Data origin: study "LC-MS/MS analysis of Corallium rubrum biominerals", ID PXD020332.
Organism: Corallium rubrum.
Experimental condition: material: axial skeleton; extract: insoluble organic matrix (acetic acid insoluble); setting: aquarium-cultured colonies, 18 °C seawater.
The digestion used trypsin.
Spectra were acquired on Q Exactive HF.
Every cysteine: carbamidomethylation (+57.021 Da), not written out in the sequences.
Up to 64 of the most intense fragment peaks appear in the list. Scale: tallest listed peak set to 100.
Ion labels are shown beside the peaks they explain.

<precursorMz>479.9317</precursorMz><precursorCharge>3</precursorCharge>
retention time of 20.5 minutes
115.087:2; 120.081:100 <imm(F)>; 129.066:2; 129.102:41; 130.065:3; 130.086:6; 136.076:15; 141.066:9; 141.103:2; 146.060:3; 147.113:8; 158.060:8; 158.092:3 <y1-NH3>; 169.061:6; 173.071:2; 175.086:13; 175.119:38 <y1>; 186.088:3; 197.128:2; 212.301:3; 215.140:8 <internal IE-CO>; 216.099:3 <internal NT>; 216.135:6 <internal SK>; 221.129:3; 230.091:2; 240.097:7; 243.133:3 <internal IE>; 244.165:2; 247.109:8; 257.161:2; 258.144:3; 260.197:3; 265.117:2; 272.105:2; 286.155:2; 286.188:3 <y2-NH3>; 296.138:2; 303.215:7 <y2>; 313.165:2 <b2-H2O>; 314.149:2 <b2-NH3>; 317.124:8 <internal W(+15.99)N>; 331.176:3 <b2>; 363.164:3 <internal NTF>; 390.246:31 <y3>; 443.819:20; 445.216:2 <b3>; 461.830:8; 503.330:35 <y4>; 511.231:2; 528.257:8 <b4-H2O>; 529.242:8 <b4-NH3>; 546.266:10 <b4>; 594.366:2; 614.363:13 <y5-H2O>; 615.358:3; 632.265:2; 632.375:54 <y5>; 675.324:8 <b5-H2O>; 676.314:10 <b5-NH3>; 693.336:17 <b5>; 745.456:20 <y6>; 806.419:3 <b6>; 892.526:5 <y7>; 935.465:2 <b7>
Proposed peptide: KW(+15.99)NTFIELSKR, 75% or another sequence or form, 25%